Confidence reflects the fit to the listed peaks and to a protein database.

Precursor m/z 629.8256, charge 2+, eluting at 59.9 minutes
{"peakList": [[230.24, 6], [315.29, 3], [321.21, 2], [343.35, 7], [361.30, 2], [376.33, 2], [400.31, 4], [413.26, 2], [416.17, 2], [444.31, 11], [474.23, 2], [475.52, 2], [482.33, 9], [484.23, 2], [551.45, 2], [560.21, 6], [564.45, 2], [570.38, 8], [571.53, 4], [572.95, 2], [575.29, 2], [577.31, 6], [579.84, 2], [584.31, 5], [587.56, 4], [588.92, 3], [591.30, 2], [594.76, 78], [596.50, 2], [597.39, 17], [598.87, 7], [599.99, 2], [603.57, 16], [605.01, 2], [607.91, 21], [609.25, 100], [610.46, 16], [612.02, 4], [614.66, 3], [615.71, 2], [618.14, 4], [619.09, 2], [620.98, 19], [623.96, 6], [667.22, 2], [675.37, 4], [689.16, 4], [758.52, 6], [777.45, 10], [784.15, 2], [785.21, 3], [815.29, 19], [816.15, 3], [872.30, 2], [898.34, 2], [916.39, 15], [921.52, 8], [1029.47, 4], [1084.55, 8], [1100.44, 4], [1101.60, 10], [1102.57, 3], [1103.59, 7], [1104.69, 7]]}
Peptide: (+229.16)-LTPGC(+57.02)YYR
Estimated probability: 99%
Elemental formula: C54[13C]4H88N13[15N]O15S
Precursor mass error: -1.0 ppm
Bonds covered: 5 of 7
From protein: Fibronectin type-III domain-containing protein 3A (Fndc3a, Q8BX90)
Residues: 628-635
Measured neutral mass: 1257.637 Da
Residues whose order the peaks leave open: P3-C5
Ions assigned: 315.29 is a(1), 343.35 is b(1), 444.31 is b(2), 570.38 is a(4), 620.98 is parent-H2O++, 758.52 is b(5), 815.29 is y(6), 816.15 is y(6) 13C, 916.39 is y(7), 921.52 is b(6), 1084.55 is b(7)

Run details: This one is from Mus musculus. The protease used was trypsin. Fragmentation used: CID. Fragment masses are of low resolution, good to about 0.5 m/z.